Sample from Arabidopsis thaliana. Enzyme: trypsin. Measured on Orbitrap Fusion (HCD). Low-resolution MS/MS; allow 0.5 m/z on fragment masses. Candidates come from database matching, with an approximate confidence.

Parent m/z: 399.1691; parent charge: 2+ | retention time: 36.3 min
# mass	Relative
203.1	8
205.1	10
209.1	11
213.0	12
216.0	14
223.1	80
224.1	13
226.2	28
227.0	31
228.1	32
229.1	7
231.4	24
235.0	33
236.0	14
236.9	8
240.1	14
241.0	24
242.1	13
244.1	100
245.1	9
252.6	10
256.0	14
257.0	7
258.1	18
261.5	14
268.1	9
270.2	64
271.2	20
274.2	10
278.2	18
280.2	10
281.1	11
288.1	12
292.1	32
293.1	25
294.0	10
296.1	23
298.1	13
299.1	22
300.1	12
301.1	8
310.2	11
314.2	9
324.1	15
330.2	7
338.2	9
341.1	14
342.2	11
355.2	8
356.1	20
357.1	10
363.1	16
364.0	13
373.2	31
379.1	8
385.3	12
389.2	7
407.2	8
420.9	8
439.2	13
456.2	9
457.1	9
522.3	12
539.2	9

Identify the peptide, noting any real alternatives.
DQETTGF 90%

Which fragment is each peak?
b_2 (244.1) | y_2 (223.1) | b_3 (373.2) | b_2-17 (227.0) | b_3-17 (356.1) | y_3 (324.1) | a_2 (216.0) | b_4-18 (456.2) | b_3-18 (355.2)

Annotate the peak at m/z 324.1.
You are looking at y_3 at m/z 324.1, which corresponds to the last 3 residues (TGF), charge 1+.

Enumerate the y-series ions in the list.
y2 and y3.

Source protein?
Photosystem II CP43 reaction center protein (psbC, P56778), residues 27 to 33.